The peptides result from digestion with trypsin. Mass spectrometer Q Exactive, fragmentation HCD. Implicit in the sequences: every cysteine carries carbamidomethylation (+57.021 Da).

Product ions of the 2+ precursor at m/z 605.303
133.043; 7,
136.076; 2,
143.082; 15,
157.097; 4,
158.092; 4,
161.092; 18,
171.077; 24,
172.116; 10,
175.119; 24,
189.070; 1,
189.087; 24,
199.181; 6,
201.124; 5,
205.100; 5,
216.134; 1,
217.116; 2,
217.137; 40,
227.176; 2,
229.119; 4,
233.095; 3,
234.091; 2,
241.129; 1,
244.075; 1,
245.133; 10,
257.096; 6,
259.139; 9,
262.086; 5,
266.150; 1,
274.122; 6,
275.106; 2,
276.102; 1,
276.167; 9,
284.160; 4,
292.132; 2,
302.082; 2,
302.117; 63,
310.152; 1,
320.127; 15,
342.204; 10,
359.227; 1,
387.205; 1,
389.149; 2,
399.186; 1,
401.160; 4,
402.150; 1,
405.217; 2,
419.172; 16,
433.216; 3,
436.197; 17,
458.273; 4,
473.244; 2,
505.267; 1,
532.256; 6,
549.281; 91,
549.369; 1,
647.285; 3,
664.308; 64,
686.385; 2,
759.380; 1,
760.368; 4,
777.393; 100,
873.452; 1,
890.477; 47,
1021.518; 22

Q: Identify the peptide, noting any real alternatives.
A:
#1 STMILDICTR	99%

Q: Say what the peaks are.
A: 133.043 (immonium C(cam)), 158.092 (y1-NH3), 161.092 (a2), 171.077 (b2-H2O), 175.119 (y1), 189.087 (b2), 199.181 (internal IL-CO), 201.124 (internal LD-CO), 205.100 (internal TM-CO), 217.137 (internal MI-CO), 227.176 (internal IL), 229.119 (internal LD), 233.095 (internal TM), 234.091 (internal CT-CO), 244.075 (internal CT-H2O), 245.133 (internal MI), 259.139 (y2-NH3), 262.086 (internal CT), 274.122 (internal IC), 276.167 (y2), 292.132 (a3), 302.117 (b3-H2O), 320.127 (b3), 342.204 (internal ILD), 389.149 (internal DIC), 405.217 (a4), 419.172 (y3-NH3), 433.216 (b4), 436.197 (y3), 473.244 (internal MILD), 532.256 (y4-NH3), 549.281 (y4), 647.285 (y5-NH3), 664.308 (y5), 759.380 (y6-H2O), 760.368 (y6-NH3), 777.393 (y6), 873.452 (y7-NH3), 890.477 (y7), 1021.518 (y8)

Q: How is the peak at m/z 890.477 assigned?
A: The ion observed at m/z 890.477 is y7. It represents the last 7 residues (ILDICTR), charge 1+.

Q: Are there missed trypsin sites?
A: None.

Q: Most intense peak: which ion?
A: The peak at m/z 777.393 is assigned to y6, which represents the last 6 residues (LDICTR), charge 1+.